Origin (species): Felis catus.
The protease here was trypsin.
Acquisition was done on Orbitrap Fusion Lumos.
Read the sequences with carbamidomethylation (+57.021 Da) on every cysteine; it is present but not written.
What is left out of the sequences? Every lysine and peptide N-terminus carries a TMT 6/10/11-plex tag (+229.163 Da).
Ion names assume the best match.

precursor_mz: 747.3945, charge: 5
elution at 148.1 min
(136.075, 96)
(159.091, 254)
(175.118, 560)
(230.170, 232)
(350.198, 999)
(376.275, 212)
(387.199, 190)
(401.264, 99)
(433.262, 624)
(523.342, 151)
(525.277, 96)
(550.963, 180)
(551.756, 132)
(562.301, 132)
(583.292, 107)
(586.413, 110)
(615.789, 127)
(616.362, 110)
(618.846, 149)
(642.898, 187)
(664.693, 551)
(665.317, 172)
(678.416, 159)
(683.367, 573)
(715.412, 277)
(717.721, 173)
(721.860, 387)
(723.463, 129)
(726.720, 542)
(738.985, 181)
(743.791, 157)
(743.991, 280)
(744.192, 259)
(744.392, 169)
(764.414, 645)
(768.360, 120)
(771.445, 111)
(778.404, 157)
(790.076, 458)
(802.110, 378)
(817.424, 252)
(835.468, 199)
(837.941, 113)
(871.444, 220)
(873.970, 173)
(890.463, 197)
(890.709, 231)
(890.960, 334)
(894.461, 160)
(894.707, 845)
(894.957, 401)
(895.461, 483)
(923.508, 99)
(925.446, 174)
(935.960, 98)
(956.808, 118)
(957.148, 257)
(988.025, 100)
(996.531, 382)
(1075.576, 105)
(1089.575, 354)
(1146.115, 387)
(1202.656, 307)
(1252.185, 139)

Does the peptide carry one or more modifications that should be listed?
No, nothing to report.

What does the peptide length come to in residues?
Residues: 27.

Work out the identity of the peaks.
350.198 [y6^2+], 764.414 [b14^3+], 433.262 [b3^2+], 683.367 [b7^2+], 175.118 [y1], 664.693 [b12^3+], 726.720 [b13^3+], 790.076 [y20^3+], 721.860 [y13^2+], 1146.115 [b14^2+], 996.531 [b12^2+], 802.110 [b15^3+], 1089.575 [b13^2+], 1202.656 [b15^2+], 743.991 [p-NH3^5+], 744.192 [p-NH3^5+ 13C], 957.148 [y24^3+ 13C], 159.091 [imm(W)], 817.424 [b9-NH3^2+], 230.170 [cleaved tag], 871.444 [y15^2+], 387.199 [y3], 550.963 [b9^3+], 925.446 [y9-NH3], 873.970 [b10-NH3^2+], 665.317 [y12^2+], 744.392 [p-NH3^5+ 13C2], 778.404 [y14^2+], 743.791 [p-H2O^5+], 618.846 [b6^2+], 1252.185 [b16^2+], 551.756 [y10^2+], 562.301 [b5^2+], 615.789 [y11^2+], 956.808 [y24^3+], 583.292 [y5-NH3], 988.025 [b12-NH3^2+], 923.508 [b11-NH3^2+], 935.960 [y16^2+], 136.075 [imm(Y)]

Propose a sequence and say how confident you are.
KYDEELEERLVEWIIVQCGADVGRPDR
Estimated probability: 99%

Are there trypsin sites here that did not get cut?
The peptide has 2, after K1 and R9.

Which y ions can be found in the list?
y1, y3, y6, y10, y11, y12, y13, y14, y15, y16, y20 and y24.